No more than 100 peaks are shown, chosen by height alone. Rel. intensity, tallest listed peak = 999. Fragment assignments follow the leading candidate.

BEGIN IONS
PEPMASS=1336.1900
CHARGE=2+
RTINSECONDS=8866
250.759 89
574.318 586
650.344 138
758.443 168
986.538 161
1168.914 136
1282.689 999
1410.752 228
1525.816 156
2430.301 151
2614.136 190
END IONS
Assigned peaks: {"574.318": "y6", "758.443": "y8", "986.538": "y10", "1282.689": "y13", "1410.752": "y15", "1525.816": "y16"}
ID: LVLFSAC(+57.02)NQLDGAPAQEVAIGEAVAK
Certainty: 60%

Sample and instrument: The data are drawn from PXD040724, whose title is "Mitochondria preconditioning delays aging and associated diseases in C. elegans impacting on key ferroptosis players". Sample from Caenorhabditis elegans. Sample conditions: material: whole worms; extract: tryptic digest of worm lysate. Cleavage enzyme: trypsin. Data acquired on Q Exactive.